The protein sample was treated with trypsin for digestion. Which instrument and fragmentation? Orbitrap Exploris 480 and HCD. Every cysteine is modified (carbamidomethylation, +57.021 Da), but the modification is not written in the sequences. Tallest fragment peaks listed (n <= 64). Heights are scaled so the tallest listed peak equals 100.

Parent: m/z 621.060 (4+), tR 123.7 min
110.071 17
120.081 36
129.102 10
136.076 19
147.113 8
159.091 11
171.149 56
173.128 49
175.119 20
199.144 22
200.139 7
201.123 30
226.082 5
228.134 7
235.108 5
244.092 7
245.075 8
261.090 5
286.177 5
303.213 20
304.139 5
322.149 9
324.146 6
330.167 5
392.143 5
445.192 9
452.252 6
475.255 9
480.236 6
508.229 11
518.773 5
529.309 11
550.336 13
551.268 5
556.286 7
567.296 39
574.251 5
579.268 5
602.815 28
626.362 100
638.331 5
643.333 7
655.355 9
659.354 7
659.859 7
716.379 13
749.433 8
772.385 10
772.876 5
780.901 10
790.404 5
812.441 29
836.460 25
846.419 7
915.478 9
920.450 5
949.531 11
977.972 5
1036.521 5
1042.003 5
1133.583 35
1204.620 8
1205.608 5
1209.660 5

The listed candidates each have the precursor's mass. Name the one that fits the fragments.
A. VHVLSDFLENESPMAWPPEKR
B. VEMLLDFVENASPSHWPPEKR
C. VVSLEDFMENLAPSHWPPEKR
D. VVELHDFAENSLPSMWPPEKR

Which one? C, VVSLEDFMENLAPSHWPPEKR. The number of matched b and y ions is 6 for A, 10 for B, 20 for C and 6 for D.

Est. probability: 0.99
Fragment assignments: [(110.071, "imm. H"), (120.081, "imm. F"), (159.091, "imm. W"), (171.149, "a2"), (173.128, "int(SL-CO)"), (175.119, "y1"), (199.144, "b2"), (200.139, "int(NL-CO)"), (201.123, "int(SL)"), (226.082, "int(EN-H2O)"), (228.134, "int(NL)"), (244.092, "int(EN)"), (245.075, "int(ED)"), (261.090, "int(ME)"), (286.177, "b3"), (303.213, "y2"), (304.139, "int(PSH-H2O)"), (322.149, "int(PSH)"), (324.146, "int(HW)"), (330.167, "int(SLE)"), (392.143, "int(EDF)"), (445.192, "int(SLED)"), (452.252, "int(PPEK)"), (475.255, "y7²⁺"), (508.229, "int(PSHW)"), (518.773, "y8²⁺"), (529.309, "y4"), (567.296, "y9²⁺"), (602.815, "y10²⁺"), (626.362, "y5"), (643.333, "b6"), (659.354, "y11²⁺"), (659.859, "y11²⁺+i"), (716.379, "y12²⁺"), (772.385, "b7-H2O"), (780.901, "y13²⁺"), (790.404, "b7"), (812.441, "y6"), (846.419, "y14²⁺"), (1036.521, "y8"), (1133.583, "y9"), (1204.620, "y10")]
Probable second peptide in the scan: VGVWNVPYISQAYVIR [z=3] - y4 550.336, b5 556.286, b6 655.355, y6 749.433, y7 836.460, b8 915.478, y10 1209.660